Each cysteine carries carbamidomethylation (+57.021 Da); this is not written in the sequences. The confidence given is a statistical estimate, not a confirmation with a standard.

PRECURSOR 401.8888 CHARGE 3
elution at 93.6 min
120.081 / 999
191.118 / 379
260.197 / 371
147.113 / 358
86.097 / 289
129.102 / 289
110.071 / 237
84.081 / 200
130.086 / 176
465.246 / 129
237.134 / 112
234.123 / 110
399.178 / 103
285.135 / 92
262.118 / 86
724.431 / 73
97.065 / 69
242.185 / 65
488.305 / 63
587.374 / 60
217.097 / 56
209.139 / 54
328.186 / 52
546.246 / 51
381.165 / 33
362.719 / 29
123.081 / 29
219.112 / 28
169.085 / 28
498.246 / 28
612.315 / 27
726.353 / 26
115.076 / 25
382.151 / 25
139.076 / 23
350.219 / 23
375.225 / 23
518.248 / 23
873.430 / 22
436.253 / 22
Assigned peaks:
imm F	120.08
a2	191.12
y2	260.20
y1	147.11
imm L/I	86.10
y1-H2O	129.10
imm H	110.07
imm K-NH3	84.08
y1-NH3	130.09
internal HVID	465.25
internal HV	237.13
internal FN-CO	234.12
internal NFH	399.18
internal FH	285.14
internal FN	262.12
y6	724.43
y2-H2O	242.19
y4	488.31
y5	587.37
internal HV-CO	209.14
internal VID	328.19
internal FNFH	546.25
y6++	362.72
b2	219.11
internal NFHV	498.25
internal HVI	350.22
y3	375.23
y7++	436.25
Proposed sequence: AFNFHVIDLK
Certainty: very high
Backbone bonds with an ion: 8 of 9
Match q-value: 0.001
Precursor neutral mass: 1202.645 Da
Residues the ladder does not order: A1-F2

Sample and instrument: Sample conditions: organism: human gut metagenome; material: feces. The proteins were cleaved with trypsin. The instrument in this experiment was Q Exactive HF.